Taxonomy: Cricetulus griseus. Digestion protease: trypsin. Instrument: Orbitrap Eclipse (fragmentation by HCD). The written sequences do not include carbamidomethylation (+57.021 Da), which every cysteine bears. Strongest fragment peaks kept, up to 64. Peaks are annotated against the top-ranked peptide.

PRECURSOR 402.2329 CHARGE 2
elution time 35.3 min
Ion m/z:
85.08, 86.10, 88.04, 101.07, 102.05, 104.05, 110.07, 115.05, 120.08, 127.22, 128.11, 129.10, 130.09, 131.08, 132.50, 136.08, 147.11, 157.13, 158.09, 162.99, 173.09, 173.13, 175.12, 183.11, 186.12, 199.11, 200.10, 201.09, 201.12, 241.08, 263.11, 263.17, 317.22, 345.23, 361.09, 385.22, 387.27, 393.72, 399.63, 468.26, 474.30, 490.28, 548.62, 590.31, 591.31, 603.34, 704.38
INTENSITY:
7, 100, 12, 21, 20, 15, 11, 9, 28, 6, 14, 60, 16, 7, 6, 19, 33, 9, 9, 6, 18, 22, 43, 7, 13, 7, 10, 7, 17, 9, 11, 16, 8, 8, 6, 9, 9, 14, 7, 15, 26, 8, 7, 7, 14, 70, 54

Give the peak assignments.
175.12 = y1, 387.27 = y3, 474.30 = y4, 603.34 = y5, 704.38 = y6, 201.12 = b2, 158.09 = y1-NH3, 183.11 = b2-H2O, 173.13 = a2, 393.72 = precursor-NH3++, 86.10 = imm. L/I, 102.05 = imm. E

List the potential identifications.
1. VTESLVR, firm, 98%

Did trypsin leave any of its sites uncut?
Missed sites: 0.